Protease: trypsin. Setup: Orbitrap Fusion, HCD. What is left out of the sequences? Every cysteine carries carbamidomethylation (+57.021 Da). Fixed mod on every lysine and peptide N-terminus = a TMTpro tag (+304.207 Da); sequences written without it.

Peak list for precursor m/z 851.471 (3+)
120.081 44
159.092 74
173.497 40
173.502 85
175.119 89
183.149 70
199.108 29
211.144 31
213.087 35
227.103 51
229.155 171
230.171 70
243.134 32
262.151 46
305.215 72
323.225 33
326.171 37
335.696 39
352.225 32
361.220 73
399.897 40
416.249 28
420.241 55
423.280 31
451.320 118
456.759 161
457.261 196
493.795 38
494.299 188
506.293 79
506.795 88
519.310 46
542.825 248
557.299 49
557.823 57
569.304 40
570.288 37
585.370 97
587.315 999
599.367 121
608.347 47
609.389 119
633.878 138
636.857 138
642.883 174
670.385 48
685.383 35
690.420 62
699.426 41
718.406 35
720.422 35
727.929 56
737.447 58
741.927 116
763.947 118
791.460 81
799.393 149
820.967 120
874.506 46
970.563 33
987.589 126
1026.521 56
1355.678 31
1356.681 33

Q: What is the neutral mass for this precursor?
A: 2551.391 Da, calculated as (m/z − 1.00728) × 3.

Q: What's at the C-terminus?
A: R (arginine).

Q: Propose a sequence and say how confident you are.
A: RLEGLNPLSLENLPDPEVSR - 99%

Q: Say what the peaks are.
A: 587.315: y(5) | 542.825: b(7)++ | 494.299: b(6)++ | 642.883: b(9)++ | 799.393: y(7) | 633.878: b(9)-H2O++ | 987.589: b(6) | 599.367: b(8)++ | 820.967: b(12)++ | 763.947: b(11)++ | 175.119: y(1) | 361.220: y(3) | 305.215: intact tag | 183.149: int. PL-CO | 690.420: b(10)-H2O++ | 1026.521: y(9) | 227.103: int. PE | 262.151: y(2) | 699.426: b(10)++ | 569.304: y(5)-H2O | 326.171: int. LPD | 570.288: y(5)-NH3 | 213.087: int. PD | 1356.681: y(12) iso1 | 970.563: b(6)-NH3 | 243.134: int. LE | 352.225: b(3)++ | 211.144: int. PL | 1355.678: y(12) | 199.108: int. PE-CO

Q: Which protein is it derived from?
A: Coiled-coil domain-containing protein 86 (Ccdc86, Q5XIB5), residues 10 to 29.